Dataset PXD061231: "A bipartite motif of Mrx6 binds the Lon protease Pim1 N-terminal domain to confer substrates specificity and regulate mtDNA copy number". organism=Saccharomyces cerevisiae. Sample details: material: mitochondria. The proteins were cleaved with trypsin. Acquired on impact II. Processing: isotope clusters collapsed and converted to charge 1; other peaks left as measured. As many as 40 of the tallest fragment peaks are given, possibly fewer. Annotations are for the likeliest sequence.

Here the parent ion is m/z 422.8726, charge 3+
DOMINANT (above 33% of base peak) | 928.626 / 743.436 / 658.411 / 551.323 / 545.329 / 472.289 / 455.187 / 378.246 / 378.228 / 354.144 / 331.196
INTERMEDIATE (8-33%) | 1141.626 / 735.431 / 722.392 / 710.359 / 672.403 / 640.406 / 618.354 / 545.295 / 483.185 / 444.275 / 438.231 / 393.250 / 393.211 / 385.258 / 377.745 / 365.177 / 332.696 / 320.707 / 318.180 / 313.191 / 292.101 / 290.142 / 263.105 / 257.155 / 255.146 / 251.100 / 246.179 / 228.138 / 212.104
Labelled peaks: 246.179 (y2 +VK); 393.250 (y3 +F); 354.144 (b3 +HTD); 483.185 (b4 +E); 455.187 (a4)
Likeliest peptide: HTDELDYFVK
Match confidence: good
Close rivals: none close
Mods: none
Theoretical neutral mass: 1265.5928 Da
Explained intensity: 12%
Backbone bonds with an ion: 4 of 9
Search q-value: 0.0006